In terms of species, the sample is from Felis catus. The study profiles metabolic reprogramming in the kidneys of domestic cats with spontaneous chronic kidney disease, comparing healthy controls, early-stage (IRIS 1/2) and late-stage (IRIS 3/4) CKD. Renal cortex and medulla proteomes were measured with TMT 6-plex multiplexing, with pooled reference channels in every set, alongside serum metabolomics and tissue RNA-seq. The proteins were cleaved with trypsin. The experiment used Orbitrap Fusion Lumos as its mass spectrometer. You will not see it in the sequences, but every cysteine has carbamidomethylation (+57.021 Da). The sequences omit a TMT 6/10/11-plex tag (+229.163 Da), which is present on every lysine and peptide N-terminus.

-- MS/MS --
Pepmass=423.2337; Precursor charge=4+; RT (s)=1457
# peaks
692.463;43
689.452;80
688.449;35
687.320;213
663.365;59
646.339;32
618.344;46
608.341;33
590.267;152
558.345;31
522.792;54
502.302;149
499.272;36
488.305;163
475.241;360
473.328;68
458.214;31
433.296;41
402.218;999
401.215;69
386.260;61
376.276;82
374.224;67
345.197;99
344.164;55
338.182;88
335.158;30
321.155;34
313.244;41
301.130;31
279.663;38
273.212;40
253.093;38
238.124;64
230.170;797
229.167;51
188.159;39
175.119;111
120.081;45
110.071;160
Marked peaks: y1 (175.12) | y2 (338.18) | y3 (475.24) | y3++ (238.12) | y4 (590.27) | y5 (687.32) | y5++ (344.16) | y6++ (522.79) | b1 (345.20) | b2 (402.22) | b3 (499.27) | b4 (646.34) | b5++ (502.30) | b7++ (608.34) | y2-NH3 (321.16) | y3-NH3 (458.21) | y5-H2O++ (335.16) | a2 (374.22) | a4 (618.34) | int(DH) (253.09) | int(HY) (301.13) | H immonium (110.07) | F immonium (120.08) | intact tag (230.17)
Peptide call: DGPFKPDHYR
Chance of being right: 0.99
Modified residues: only the fixed ones
Molecular formula: C72[13C]8H118N18[15N]2O20
Monoisotopic mass: 1688.9040 Da
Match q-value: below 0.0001
Species: Felis catus
Neutral mass: 1688.906 Da